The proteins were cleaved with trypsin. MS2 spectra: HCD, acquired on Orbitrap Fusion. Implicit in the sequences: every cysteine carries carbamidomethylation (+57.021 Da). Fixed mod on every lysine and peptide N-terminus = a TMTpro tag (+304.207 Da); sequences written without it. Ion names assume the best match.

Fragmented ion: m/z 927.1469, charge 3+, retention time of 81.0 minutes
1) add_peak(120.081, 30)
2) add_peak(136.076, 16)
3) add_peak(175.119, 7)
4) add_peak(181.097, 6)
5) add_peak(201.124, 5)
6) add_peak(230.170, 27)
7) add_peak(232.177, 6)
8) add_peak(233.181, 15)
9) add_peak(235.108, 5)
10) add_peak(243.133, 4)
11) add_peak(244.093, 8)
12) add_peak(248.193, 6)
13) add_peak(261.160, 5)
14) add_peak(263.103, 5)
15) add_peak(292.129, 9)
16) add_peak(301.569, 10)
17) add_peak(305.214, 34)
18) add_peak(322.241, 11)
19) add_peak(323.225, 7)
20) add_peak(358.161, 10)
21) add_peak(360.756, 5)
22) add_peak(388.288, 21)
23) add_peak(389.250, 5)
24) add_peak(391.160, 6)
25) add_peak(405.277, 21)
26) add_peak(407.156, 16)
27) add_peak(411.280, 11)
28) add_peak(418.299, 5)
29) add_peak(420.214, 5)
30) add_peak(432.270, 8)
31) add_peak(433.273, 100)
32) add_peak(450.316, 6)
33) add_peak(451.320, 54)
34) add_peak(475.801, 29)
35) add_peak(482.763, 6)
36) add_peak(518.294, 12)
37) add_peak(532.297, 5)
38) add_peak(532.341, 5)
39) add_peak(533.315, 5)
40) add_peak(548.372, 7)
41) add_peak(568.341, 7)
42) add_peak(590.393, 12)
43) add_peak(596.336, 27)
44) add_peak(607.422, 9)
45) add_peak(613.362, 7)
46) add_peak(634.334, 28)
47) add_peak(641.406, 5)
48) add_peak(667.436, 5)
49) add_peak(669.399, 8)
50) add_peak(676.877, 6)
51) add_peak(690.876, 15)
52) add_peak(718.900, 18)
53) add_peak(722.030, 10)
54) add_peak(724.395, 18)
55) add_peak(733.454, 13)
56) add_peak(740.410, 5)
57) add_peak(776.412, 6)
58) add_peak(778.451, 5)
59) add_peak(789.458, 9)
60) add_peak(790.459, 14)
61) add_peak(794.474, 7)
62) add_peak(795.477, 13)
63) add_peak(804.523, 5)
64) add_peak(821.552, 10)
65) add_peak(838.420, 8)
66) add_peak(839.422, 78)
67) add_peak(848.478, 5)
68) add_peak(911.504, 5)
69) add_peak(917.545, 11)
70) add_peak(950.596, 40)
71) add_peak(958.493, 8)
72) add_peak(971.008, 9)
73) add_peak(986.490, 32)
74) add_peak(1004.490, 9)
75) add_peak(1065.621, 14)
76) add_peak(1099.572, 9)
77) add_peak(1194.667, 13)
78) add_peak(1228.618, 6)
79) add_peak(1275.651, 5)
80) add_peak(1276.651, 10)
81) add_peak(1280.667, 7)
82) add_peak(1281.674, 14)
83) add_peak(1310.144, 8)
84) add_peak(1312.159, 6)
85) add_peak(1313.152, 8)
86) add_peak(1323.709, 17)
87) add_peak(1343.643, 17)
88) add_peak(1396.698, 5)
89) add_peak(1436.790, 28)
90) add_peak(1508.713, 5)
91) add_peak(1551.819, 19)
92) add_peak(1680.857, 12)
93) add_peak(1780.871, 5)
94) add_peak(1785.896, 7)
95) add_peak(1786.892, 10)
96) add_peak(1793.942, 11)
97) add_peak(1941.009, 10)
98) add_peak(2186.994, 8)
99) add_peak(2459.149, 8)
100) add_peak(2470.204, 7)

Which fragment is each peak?
y1 = 451.320, y2 = 607.422, y3++ = 360.756, y4 = 821.552, y4++ = 411.280, y5 = 950.596, y5++ = 475.801, y6 = 1065.621, y6++ = 533.315, y7 = 1194.667, y8 = 1323.709, y9 = 1436.790, y9++ = 718.900, y10 = 1551.819, y10++ = 776.412, y11 = 1680.857, y12 = 1793.942, y13 = 1941.009, y13++ = 971.008, b1 = 433.273, b2 = 596.336, b3 = 724.395, b4 = 839.422, b5 = 986.490, b6 = 1099.572, b7 = 1228.618, b8 = 1343.643, y2-NH3 = 590.393, y4-NH3 = 804.523, a1 = 405.277, a2 = 568.341, a5 = 958.493, int(DF-CO) = 235.108, int(LE) = 243.133, int(QD) = 244.093, int(FL) = 261.160, int(DF) = 263.103, int(YQ) = 292.129, int(LED) = 358.161, int(QDF) = 391.160, int(YQD) = 407.156, F immonium = 120.081, Y immonium = 136.076, tag ion = 305.214

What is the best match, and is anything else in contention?
- QYQDFLEDLEEDETIRK 99%

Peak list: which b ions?
b1, b2, b3, b4, b5, b6, b7 and b8.